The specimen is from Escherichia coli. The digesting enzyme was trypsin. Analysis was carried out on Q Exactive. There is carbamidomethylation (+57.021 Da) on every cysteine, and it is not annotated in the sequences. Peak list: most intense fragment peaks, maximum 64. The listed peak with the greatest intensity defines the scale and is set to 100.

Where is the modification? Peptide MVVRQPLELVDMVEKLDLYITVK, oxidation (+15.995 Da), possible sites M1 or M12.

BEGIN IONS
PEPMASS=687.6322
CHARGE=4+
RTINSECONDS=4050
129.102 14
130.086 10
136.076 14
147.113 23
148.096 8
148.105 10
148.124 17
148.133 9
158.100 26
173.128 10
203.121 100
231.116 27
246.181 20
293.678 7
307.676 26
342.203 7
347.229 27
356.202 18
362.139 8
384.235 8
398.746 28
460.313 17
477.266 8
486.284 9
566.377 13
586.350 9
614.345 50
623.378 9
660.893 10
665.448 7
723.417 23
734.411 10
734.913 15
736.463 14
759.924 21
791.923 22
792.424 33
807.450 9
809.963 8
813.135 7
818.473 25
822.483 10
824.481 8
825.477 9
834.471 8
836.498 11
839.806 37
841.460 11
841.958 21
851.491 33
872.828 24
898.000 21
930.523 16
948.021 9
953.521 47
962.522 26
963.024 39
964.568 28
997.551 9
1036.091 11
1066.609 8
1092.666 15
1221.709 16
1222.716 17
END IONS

M12 accounts for b5 at 614.345, y21 3+ at 839.806 and b8 at 953.521, which M1 cannot do. site: M12 | peptide: MVVRQPLELVDM(ox)VEKLDLYITVK.

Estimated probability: 0.99
Peak assignments:
129.102,y1-H2O
130.086,y1-NH3
136.076,imm. Y
147.113,y1
203.121,a2
231.116,b2
246.181,y2
307.676,b5 2+
342.203,ELV internal
347.229,y3
356.202,b6 2+
362.139,VDM(ox) internal
384.235,VRQ internal
460.313,y4
477.266,b8 2+
486.284,b4
586.350,a5
614.345,b5
623.378,y5
660.893,y11 2+
734.411,y12 2+
734.913,y12 2+ isotope
736.463,y6
759.924,y13-CH4SO 2+
791.923,y13 2+
792.424,y13 2+ isotope
807.450,b7-NH3
824.481,b7
839.806,y21 3+
841.460,y14 2+
841.958,y14 2+ isotope
851.491,y7
872.828,y22 3+
898.000,y15 2+
930.523,y16-CH4SO 2+
953.521,b8
962.522,y16 2+
963.024,y16 2+ isotope
964.568,y8
1066.609,b9
1092.666,y9
1221.709,y10
1222.716,y10 isotope